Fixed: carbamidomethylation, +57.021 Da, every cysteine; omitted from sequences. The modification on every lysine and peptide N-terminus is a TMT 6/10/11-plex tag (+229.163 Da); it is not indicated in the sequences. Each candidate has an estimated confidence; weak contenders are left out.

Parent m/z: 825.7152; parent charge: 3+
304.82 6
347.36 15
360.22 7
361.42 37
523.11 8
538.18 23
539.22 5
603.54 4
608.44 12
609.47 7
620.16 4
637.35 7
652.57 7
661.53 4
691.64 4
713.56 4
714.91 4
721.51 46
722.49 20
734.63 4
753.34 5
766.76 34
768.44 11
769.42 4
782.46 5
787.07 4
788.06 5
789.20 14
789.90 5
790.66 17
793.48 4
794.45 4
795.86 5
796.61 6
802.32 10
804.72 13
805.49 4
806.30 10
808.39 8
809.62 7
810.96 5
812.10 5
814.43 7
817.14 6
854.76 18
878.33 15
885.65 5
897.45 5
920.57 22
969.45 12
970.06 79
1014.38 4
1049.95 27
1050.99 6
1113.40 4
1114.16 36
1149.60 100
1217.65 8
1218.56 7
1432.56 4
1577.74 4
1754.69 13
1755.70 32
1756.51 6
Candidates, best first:
1) HLGAIPPESGDFQEMVCQAC, probability 99%
PTMs: only the fixed ones | Molecular formula: C102[13C]4H164N27[15N]O34S3 | Mass error: +0.3 ppm | Explained intensity: 32% | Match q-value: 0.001 | Protein: Putative E3 ubiquitin-protein ligase UBR7 (UBR7, Q8N806) | Location: 166-185 | Organism: Homo sapiens | Measured neutral mass: 2474.124 Da
Peak annotations:
721.51,b5
361.42,b5^2
1049.95,b17^2
538.18,y4
722.49,b5 isotope
854.76,b14^2
1754.69,y15
969.45,b16^2
608.44,b4
768.44,y6
637.35,y5
652.57,b11^2
360.22,y3-H2O
304.82,b4^2
539.22,y4 isotope
897.45,y7
789.90,b13^2
769.42,y6 isotope

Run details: The sample under study is from Homo sapiens. Sample conditions: run type: fraction series; strain: Jurkat; material: cells; health: T-cell acute lymphoblastic leukemia cell line; time: 4 hours; tmt channels: vehicle (DMSO) x3, ALV1 1 µM, ALV2 1 µM; fraction: 21. Proteolytic enzyme: trypsin. The measurements used Orbitrap Fusion Lumos as the mass spectrometer and CID for fragmentation. Fragment tolerance: 0.5 m/z.